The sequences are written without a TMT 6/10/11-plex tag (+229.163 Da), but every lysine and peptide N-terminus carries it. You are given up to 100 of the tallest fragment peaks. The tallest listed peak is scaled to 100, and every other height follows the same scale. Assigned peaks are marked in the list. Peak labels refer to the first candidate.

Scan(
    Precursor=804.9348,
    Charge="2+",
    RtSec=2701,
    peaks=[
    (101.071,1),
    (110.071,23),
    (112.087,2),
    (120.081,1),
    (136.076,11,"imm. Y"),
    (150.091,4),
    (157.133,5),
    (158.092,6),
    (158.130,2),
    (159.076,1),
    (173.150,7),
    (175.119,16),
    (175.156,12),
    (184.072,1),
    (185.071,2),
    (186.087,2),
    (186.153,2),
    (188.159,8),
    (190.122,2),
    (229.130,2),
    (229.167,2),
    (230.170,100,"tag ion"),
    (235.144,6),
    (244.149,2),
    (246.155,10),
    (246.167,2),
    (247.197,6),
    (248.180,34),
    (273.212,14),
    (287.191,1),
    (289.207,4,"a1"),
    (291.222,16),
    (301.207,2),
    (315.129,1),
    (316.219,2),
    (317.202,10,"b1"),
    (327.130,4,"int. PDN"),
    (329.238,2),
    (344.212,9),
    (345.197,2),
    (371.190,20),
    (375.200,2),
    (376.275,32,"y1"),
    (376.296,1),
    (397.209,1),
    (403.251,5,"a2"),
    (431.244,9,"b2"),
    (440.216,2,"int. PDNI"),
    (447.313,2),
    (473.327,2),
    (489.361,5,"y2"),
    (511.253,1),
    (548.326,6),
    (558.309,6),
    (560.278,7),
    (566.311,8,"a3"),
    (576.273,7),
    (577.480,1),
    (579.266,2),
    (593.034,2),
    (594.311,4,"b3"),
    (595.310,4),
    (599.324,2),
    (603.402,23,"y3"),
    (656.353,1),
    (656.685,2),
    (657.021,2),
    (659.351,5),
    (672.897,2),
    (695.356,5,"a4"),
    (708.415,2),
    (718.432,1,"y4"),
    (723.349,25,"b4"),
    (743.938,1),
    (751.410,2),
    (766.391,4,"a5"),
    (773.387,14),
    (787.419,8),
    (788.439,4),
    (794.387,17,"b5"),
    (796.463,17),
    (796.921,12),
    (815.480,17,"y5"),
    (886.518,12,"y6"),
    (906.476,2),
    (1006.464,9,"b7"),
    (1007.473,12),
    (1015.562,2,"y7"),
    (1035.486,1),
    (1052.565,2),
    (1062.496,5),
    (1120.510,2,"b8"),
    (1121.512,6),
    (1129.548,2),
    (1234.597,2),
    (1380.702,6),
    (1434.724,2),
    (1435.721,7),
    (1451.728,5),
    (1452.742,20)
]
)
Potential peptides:
* SNYEAPDNIK	firm
Elemental formula: C65[13C]8H115N15[15N]2O23
Calculated mass: 1607.8561 Da
Bond coverage: 9 of 9
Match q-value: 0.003
Protein match: Mitochondrial acidic protein MAM33, putative (PF3D7_1434800, Q8ILB6)
Protein positions: 82-91
Species: Plasmodium falciparum
Residues whose order the peaks leave open: none

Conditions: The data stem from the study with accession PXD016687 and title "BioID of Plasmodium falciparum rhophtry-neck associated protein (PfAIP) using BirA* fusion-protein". This one is from Plasmodium falciparum. Sample conditions: material: schizont-infected erythrocytes; genotype: PfAIP-2xFKBP-GFP with mCherry-FRB-BirA* ligase; extract: streptavidin enrichment of biotinylated proteins; method: TMT labelling, nanoLC-MS/MS Q Exactive Plus, positive DDA; mixed samples: rapalog-treated and untreated. Digestion was done with trypsin.